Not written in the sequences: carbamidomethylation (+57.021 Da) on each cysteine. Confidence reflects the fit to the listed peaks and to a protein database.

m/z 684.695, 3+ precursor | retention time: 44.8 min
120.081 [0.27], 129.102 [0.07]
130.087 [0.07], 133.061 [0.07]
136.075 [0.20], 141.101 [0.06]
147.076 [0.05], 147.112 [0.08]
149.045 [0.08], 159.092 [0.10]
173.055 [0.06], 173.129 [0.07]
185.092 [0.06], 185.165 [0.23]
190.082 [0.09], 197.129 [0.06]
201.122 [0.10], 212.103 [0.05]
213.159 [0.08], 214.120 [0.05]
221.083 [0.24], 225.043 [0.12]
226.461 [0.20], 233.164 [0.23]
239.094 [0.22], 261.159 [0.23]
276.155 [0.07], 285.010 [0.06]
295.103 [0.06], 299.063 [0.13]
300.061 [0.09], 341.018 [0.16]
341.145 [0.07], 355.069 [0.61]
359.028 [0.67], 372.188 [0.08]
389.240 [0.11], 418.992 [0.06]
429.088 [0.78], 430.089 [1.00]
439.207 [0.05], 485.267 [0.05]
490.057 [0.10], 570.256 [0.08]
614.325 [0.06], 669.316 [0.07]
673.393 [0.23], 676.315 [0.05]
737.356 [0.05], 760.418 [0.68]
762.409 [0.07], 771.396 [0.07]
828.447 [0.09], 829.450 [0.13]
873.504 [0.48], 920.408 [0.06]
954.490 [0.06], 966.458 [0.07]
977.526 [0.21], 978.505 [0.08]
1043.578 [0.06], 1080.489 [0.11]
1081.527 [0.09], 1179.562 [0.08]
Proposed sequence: IFYSPETGANVISGQVLEK
Conf.: very high, 99%
Formula: C93H146N22O30; Theoretical neutral mass: 2051.0575 Da; Cleavages seen: 10 of 18; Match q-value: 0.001; Residues whose order the peaks leave open: I1-F2, Y3-E6, T7-A9, G14-V16
Interpreted peaks: [(760.418, "y_7"), (873.504, "y_8"), (120.081, "Imm-F"), (261.159, "b_2"), (673.393, "y_6"), (233.164, "a_2"), (136.075, "Imm-Y"), (1080.489, "b_10"), (389.240, "y_3"), (372.188, "internal SGQV"), (147.112, "y_1"), (1179.562, "b_11"), (570.256, "internal PETGAN"), (276.155, "y_2"), (762.409, "y_15-H2O++"), (130.087, "y_1-NH3"), (966.458, "b_9"), (129.102, "y_1-H2O"), (737.356, "b_6")]

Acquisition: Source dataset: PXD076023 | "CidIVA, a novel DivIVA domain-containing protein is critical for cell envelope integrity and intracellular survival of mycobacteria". Digestion enzyme: trypsin. Run on orbitrap, fragmented with HCD.